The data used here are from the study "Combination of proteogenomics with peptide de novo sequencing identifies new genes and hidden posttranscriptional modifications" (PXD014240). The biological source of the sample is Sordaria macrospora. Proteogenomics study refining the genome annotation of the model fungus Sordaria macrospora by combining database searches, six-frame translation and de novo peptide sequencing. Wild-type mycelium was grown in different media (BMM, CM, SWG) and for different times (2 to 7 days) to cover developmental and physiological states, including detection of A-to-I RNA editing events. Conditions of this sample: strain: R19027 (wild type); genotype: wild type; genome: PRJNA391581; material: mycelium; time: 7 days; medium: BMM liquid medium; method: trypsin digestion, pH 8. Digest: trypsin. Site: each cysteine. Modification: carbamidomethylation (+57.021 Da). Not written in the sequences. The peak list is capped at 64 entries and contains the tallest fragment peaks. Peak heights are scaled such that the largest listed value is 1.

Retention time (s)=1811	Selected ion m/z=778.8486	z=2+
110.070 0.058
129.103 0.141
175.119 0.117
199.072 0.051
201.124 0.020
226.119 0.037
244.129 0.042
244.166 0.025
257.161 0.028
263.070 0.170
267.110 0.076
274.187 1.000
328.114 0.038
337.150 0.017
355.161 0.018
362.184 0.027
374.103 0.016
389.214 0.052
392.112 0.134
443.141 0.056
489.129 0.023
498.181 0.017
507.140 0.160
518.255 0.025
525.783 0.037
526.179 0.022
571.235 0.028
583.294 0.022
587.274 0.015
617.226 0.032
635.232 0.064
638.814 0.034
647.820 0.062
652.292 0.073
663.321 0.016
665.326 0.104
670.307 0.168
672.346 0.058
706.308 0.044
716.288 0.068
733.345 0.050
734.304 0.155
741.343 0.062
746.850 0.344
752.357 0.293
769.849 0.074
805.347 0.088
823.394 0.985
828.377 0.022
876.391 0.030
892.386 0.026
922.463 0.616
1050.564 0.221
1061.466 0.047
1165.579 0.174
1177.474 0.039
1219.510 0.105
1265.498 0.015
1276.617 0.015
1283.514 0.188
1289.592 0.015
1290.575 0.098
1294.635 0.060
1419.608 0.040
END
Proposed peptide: M[+15.9949]DEDKVASFEDVR
Confidence in the match: 0.99
Competing matches: none
Molecular formula: C64H101N17O26S | Precursor mass error: +0.1 ppm | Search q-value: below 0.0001 | Protein: Rhodanese domain-containing protein (SMACR_07393, A0A8S8ZGU9) | Protein positions: 187-199 | Measured neutral mass: 1555.683 Da | Order not shown by the fragments: M1-D2
Interpreted peaks: {"175.119": "y1", "199.072": "b2-CH4SO", "244.129": "int DK", "257.161": "y2-NH3", "263.070": "b2", "274.187": "y2", "328.114": "b3-CH4SO", "374.103": "b3-H2O", "389.214": "y3", "392.112": "b3", "443.141": "b4-CH4SO", "489.129": "b4-H2O", "507.140": "b4", "518.255": "y4", "525.783": "y9^2", "571.235": "b5-CH4SO", "583.294": "y10^2", "617.226": "b5-H2O", "635.232": "b5", "638.814": "y11-H2O^2", "647.820": "y11^2", "665.326": "y5", "670.307": "b6-CH4SO", "706.308": "a6", "716.288": "b6-H2O", "734.304": "b6", "741.343": "b7-CH4SO", "746.850": "parent-CH4SO^2", "752.357": "y6", "769.849": "parent-H2O^2", "805.347": "b7", "823.394": "y7", "828.377": "b8-CH4SO", "892.386": "b8", "922.463": "y8", "1050.564": "y9", "1165.579": "y10", "1219.510": "b11-CH4SO", "1265.498": "b11-H2O", "1276.617": "y11-H2O", "1283.514": "b11", "1294.635": "y11"}